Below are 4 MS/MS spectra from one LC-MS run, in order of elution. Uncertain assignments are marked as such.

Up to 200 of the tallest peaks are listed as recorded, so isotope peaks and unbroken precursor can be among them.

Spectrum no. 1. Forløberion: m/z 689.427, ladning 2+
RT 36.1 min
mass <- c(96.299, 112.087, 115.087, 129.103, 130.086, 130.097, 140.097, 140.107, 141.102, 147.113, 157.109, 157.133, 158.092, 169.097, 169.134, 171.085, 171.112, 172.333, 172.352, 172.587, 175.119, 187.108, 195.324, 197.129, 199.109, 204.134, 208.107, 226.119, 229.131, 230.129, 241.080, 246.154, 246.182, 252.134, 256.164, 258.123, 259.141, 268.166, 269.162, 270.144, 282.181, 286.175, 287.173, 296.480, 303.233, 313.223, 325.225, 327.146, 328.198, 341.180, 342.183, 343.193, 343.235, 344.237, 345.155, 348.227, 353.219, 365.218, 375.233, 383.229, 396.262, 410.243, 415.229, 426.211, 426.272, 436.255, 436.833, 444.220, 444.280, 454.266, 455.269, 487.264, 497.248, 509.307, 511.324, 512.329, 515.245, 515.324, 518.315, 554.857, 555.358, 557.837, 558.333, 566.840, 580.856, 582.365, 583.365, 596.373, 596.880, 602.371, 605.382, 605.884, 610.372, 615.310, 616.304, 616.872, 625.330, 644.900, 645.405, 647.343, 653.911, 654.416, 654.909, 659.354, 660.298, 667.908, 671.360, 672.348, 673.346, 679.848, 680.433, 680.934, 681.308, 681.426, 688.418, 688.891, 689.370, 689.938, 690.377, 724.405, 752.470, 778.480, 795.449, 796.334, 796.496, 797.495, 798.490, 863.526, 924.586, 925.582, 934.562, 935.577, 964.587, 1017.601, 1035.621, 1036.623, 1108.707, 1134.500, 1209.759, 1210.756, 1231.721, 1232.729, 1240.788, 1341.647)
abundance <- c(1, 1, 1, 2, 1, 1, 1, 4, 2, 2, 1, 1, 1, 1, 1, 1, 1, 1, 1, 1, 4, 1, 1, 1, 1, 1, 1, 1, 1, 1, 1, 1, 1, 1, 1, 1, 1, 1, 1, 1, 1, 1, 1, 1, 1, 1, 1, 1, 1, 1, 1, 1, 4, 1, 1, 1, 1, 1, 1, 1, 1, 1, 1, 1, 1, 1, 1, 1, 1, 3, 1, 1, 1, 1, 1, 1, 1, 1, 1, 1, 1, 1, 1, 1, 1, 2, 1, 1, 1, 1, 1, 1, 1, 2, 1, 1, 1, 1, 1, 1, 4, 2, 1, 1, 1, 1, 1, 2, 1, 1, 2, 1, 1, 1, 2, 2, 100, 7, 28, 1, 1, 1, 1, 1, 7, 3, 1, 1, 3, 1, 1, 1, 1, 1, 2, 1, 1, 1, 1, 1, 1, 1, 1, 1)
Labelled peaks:
147.113,y1 +K
246.182,y2 +V
343.235,y3 +P
444.280,y4 +T
515.324,y5 +A
796.496,y7 +PK[Propionyl]
924.586,y8 +K
1108.707,y9 +K[Propionyl]
554.857,y9^2
1209.759,y10 +T
605.382,y10^2
653.911,y11^2 +P
169.097,b2 +AP
270.144,b3 +T
454.266,b4 +K[Propionyl]
582.365,b5 +K
863.526,b7 +PK[Propionyl]
934.562,b8 +A
1035.621,b9 +T
518.315,b9^2
566.840,b10^2 +P
129.103,y1-H2O
130.086,y1-NH3
325.225,y3-H2O
426.272,y4-H2O
681.426,y6-H2O
778.480,y7-H2O
596.373,y10-H2O^2
644.900,y11-H2O^2
252.134,b3-H2O
436.255,b4-H2O
1017.601,b9-H2O
509.307,b9-H2O^2
557.837,b10-H2O^2
141.102,a2
680.433,prec-H2O^2
169.134,int(PV-CO)
171.112,int(PT-CO)
197.129,int(PV)
199.109,int(PT)
256.164,int(K[Propionyl]A)
268.166,int(TK[Propionyl]-H2O)
282.181,int(PK[Propionyl])
286.175,int(TK[Propionyl])
313.223,int(K[Propionyl]K)
353.219,int(PK[Propionyl]A)
365.218,int(PTK[Propionyl]-H2O)
383.229,int(PTK[Propionyl])
511.324,int(PTK[Propionyl]K)
344.237,y3 iso1
455.269,b4 iso1
512.329,int(PTK[Propionyl]K) iso1
555.358,y9^2 iso1
558.333,b10-H2O^2 iso1
583.365,b5 iso1
596.880,y10-H2O^2 iso1
605.884,y10^2 iso1
645.405,y11-H2O^2 iso1
654.416,y11^2 iso1
680.934,prec-H2O^2 iso1
797.495,y7 iso1
925.582,y8 iso1
1036.623,b9 iso1
1210.756,y10 iso1
Ranking:
* APTK[Propionyl]KPK[Propionyl]ATPVK (prob. 90%)
Elemental formula: C64H112N16O17
Backbone bonds with an ion: 10 of 11
Neutral mass: 1376.839 Da
Residues whose order the peaks leave open: P6-K7

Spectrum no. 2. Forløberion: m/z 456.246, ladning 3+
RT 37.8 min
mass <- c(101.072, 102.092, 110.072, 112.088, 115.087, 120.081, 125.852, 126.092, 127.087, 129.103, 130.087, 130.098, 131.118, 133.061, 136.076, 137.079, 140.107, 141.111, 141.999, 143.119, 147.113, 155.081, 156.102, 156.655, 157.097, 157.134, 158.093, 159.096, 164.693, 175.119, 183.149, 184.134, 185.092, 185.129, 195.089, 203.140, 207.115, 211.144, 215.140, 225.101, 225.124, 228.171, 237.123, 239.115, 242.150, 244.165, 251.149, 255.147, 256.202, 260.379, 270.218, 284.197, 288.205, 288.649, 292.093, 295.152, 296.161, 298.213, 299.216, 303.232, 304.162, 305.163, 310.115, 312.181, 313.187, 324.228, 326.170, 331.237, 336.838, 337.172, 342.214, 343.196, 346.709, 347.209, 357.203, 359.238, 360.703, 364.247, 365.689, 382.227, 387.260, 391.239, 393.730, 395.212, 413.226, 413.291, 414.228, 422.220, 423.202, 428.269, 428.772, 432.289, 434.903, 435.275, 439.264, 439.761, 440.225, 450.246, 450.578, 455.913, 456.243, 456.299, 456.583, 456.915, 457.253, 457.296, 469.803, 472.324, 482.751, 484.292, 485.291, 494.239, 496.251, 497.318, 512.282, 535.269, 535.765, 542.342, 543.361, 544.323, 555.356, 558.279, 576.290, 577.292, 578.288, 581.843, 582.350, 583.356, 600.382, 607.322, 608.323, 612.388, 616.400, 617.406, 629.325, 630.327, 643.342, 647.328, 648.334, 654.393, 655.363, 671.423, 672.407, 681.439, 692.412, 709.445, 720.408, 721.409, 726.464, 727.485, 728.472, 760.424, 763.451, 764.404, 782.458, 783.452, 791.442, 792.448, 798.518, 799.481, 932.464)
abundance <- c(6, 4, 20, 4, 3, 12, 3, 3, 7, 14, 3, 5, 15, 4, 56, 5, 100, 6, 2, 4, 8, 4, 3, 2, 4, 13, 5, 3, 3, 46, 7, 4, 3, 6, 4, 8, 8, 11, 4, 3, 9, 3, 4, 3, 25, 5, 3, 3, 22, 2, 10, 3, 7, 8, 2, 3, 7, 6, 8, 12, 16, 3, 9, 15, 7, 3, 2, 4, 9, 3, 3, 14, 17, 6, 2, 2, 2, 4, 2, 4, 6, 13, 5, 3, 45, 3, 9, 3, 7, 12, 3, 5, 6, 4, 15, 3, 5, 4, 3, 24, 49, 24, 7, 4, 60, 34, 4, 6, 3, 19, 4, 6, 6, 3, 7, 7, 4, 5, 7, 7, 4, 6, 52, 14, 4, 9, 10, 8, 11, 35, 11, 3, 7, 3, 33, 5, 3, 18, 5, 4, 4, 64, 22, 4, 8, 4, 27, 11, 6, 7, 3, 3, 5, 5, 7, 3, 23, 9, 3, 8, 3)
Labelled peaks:
175.119,y1 +R
312.181,y2 +H
413.226,y3 +T
207.115,y3^2
576.290,y4 +Y
288.649,y4^2
647.328,y5 +A
760.424,y6 +L
932.464,y8 +GD
535.269,y9^2 +H
298.213,b2 +K[Propionyl]L
435.275,b3 +H
607.322,b5 +GD
304.162,b5^2
720.408,b6 +L
360.703,b6^2
791.442,b7 +A
158.093,y1-NH3
295.152,y2-NH3
395.212,y3-H2O
558.279,y4-H2O
629.325,y5-H2O
157.134,a1
270.218,a2
692.412,a6
763.451,a7
450.246,prec-H2O^3
310.115,int(HGD)
423.202,int(LHGD)
110.072,imm H
112.088,imm R-NH3
136.076,imm Y
137.079,imm Y iso1
313.187,y2 iso1
414.228,y3 iso1
450.578,prec-H2O^3 iso1
535.765,y9^2 iso1
577.292,y4 iso1
608.323,b5 iso1
630.327,y5-H2O iso1
648.334,y5 iso1
721.409,b6 iso1
792.448,b7 iso1
Ranking:
* K[Propionyl]LHGDLAYTHR (prob. 75%)
* [Propionyl]-KLHGDLAYTHR (prob. 10%)
Neutral mass: 1365.716 Da

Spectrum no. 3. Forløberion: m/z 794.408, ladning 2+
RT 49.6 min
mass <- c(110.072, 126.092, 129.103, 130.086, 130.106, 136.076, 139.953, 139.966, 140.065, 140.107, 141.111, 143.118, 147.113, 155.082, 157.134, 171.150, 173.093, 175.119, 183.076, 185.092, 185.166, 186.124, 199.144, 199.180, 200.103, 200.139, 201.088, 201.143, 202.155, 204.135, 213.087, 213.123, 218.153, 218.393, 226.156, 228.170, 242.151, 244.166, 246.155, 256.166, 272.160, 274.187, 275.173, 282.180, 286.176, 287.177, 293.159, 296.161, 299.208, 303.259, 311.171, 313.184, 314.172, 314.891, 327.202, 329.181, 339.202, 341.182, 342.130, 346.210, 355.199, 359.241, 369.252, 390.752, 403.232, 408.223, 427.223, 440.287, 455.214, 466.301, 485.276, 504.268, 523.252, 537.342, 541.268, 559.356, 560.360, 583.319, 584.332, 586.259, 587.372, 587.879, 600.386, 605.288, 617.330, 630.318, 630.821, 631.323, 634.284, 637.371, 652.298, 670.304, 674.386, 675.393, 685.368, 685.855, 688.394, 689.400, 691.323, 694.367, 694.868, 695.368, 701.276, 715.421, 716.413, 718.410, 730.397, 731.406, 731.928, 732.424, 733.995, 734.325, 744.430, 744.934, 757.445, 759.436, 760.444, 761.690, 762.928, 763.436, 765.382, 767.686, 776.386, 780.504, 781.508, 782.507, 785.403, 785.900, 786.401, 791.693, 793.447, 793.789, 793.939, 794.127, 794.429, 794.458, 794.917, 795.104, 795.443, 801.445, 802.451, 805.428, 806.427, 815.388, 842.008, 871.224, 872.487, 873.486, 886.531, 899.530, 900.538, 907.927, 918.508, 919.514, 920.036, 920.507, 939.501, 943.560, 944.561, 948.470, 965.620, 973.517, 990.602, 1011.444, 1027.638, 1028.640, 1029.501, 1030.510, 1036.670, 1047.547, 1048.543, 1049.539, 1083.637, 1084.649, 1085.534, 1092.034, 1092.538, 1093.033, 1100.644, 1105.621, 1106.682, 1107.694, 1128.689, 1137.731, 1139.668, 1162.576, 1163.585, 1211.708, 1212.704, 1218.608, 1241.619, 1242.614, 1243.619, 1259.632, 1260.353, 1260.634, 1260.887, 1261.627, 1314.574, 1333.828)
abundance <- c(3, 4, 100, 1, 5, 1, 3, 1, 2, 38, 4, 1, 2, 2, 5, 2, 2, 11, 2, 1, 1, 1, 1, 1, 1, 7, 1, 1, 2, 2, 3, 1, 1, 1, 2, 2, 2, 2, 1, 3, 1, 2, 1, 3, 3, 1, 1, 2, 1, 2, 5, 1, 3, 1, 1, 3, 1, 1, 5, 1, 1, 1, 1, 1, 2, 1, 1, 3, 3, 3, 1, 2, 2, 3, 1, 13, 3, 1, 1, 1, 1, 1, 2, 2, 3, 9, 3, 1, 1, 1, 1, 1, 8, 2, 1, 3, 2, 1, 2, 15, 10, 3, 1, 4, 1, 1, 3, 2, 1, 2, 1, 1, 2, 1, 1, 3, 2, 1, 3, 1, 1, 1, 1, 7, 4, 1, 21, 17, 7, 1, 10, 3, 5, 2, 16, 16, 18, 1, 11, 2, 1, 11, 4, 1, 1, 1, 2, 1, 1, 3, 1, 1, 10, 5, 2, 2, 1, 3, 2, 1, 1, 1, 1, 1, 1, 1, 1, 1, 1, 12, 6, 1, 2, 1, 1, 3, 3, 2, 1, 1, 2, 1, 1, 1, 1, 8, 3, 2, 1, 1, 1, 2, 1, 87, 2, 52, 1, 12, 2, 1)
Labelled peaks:
175.119,y1 +R
559.356,y4 +SK[Propionyl]L
674.386,y5 +D
805.428,y6 +M
918.508,y7 +L
1047.547,y8 +E
1162.576,y9 +D
1259.632,y10 +P
630.318,y10^2
694.367,y11^2 +K
201.088,b2 +EA
329.181,b3 +K
670.304,b6 +PDE
1241.619,y10-H2O
1242.614,y10-NH3
685.855,y11-NH3^2
183.076,b2-H2O
311.171,b3-H2O
408.223,b4-H2O
523.252,b5-H2O
652.298,b6-H2O
765.382,b7-H2O
1011.444,b9-H2O
173.093,a2
785.403,prec-H2O^2
185.092,int(PD-CO)
200.139,int(AK)
213.087,int(PD)
226.156,int(KP)
244.166,int(SK[Propionyl]-CO)
272.160,int(SK[Propionyl])
341.182,int(KPD)
342.130,int(PDE)
455.214,int(PDEL)
201.143,int(AK) iso1
560.360,y4 iso1
630.821,y10^2 iso1
631.323,y10^2 iso2
675.393,y5 iso1
694.868,y11^2 iso1
695.368,y11^2 iso2
785.900,prec-H2O^2 iso1
786.401,prec-H2O^2 iso2
806.427,y6 iso1
919.514,y7 iso1
1048.543,y8 iso1
1049.539,y8 iso2
1163.585,y9 iso1
1243.619,y10-NH3 iso1
1260.634,y10 iso1
1261.627,y10 iso2
Ranking:
* EAKPDELMDSK[Propionyl]LR (prob. 85%)
Elemental formula: C67H114N18O24S
Backbone bonds with an ion: 9 of 12
Neutral mass: 1586.801 Da
Residues whose order the peaks leave open: E1-A2, S10-L12

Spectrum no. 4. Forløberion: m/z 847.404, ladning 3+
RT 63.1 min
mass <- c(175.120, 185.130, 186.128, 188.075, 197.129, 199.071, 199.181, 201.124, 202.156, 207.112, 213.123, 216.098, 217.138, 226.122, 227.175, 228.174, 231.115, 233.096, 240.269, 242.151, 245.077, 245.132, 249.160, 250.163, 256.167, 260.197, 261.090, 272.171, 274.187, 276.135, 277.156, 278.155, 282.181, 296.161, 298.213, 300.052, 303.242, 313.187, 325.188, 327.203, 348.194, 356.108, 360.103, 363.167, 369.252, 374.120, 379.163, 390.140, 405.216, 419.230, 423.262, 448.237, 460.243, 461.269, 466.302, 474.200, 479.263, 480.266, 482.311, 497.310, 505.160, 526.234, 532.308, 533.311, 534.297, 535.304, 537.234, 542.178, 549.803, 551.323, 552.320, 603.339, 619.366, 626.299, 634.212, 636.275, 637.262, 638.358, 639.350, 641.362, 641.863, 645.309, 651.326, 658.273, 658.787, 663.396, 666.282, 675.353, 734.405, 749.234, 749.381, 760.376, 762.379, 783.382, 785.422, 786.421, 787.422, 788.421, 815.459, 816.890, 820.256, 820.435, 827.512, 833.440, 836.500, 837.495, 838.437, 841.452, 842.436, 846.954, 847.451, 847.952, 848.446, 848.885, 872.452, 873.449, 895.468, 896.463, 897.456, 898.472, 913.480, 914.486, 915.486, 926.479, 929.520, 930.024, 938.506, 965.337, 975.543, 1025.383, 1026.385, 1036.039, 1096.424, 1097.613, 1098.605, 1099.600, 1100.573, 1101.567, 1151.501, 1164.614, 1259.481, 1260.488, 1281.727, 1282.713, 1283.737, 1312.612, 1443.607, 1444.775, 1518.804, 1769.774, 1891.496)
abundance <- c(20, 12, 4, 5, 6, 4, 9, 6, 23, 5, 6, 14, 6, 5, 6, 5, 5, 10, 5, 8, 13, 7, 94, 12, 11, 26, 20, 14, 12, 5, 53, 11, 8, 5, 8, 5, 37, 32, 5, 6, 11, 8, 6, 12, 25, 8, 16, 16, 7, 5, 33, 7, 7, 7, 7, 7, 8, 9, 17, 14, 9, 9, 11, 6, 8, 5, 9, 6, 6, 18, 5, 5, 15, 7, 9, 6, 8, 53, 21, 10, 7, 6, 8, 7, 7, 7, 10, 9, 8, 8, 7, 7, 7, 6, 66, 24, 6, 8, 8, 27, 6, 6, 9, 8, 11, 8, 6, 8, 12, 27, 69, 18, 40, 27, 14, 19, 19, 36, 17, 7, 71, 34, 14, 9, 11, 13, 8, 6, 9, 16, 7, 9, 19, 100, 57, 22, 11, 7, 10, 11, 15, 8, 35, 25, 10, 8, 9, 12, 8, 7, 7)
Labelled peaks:
260.197,y2 +IK
423.262,y3 +Y
551.323,y4 +Q
638.358,y5 +S
785.422,y6 +F
913.480,y7 +Q
1097.613,y8 +K[Propionyl]
1281.727,y9 +K[Propionyl]
641.362,y9^2
1444.775,y10 +Y
277.156,b2 +YL
537.234,b4 +ME
666.282,b5 +E
1025.383,b8 +DED
1096.424,b9 +A
1259.481,b10 +Y
1443.607,b11 +K[Propionyl]
533.311,y4-H2O
534.297,y4-NH3
895.468,y7-H2O
896.463,y7-NH3
448.237,y7-H2O^2
249.160,a2
216.098,int(SQ)
217.138,int(LM-CO)
233.096,int(ME-CO)
245.077,int(ED)
245.132,int(LM)
261.090,int(ME)
276.135,int(QF)
313.187,int(K[Propionyl]Q)
348.194,int(YK[Propionyl])
356.108,int(EED-H2O)
360.103,int(DED)
363.167,int(QFS)
369.252,int(K[Propionyl]K[Propionyl])
374.120,int(EED)
379.163,int(SQY)
405.216,int(QYI)
419.230,int(AYK[Propionyl])
497.310,int(K[Propionyl]K[Propionyl]Q)
505.160,int(MEED)
526.234,int(FSQY)
250.163,a2 iso1
535.304,y4-NH3 iso1
641.863,y9^2 iso1
786.421,y6 iso1
787.422,y6 iso2
914.486,y7 iso1
915.486,y7 iso2
1026.385,b8 iso1
1260.488,b10 iso1
Ranking:
* YLMEEDEDAYK[Propionyl]K[Propionyl]QFSQYIK (prob. 90%)
Elemental formula: C116H170N24O38S
Backbone bonds with an ion: 13 of 18
Neutral mass: 2539.190 Da
Residues whose order the peaks leave open: Y1-L2, M3-E4, D6-D8, I18-K19

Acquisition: Sample from Homo sapiens. Experimental condition: strain: U2OS; material: cells (histone gel bands from total extract). The protease here was trypsin. Mass spectrometer Q Exactive HF, fragmentation HCD.